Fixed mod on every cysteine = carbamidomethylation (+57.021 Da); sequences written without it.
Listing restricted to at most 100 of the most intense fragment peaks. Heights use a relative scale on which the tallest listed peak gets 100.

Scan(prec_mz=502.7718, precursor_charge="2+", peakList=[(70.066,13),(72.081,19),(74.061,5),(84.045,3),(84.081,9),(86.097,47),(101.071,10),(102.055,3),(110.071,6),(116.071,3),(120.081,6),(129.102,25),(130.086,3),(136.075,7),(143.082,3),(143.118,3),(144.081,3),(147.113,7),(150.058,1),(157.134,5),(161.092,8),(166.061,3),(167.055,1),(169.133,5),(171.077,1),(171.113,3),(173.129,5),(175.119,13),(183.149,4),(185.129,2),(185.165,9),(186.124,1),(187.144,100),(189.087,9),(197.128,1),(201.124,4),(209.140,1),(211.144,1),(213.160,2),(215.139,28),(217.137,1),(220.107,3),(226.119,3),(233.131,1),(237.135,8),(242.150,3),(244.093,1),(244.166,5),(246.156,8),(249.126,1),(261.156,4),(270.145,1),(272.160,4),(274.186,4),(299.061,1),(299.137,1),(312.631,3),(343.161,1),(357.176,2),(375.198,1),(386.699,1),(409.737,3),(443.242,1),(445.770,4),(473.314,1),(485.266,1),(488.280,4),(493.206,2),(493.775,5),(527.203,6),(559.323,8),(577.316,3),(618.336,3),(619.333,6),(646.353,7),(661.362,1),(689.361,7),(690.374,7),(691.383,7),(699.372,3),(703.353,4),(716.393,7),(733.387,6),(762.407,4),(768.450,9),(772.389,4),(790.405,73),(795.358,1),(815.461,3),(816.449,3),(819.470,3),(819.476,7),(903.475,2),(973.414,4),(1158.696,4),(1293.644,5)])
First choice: TLGSSALEAR (confident, 99%)
PTMs: none
Chemical formula: C41H73N13O16
Calculated mass: 1003.5298 Da
Precursor error: -0.8 ppm
Explained intensity: 51%
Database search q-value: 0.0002
Measured neutral mass: 1003.529 Da
Ions assigned: a1 74.061 | imm E-H2O 84.045 | imm L/I 86.097 | imm E 102.055 | internal LG-CO 143.118 | internal AL-CO 157.134 | internal LG 171.113 | y1 175.119 | internal AL 185.129 | a2 187.144 | b2-H2O 197.128 | b2 215.139 | a3 244.166 | y2 246.156 | b3 272.160 | y3 375.198 | y8-H2O++ 386.699 | y9-H2O++ 443.242 | y4 488.280 | y5 559.323 | y6 646.353 | y7 733.387 | y8-H2O 772.389 | y8 790.405

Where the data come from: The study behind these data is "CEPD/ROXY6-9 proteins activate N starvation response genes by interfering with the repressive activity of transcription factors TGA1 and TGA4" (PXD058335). Organism: Arabidopsis thaliana. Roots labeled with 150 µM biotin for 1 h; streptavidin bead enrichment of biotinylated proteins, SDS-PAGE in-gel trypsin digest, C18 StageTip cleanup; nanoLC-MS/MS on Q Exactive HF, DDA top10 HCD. Sample details: strain: Col-0; material: root; treatment: biotin 150 µM, 1 h; extract: streptavidin pull-down of biotinylated proteins. Digestion enzyme: trypsin. Spectra from Q Exactive HF. Fragment peaks have been charge-reduced to 1+ wherever their charge could be determined.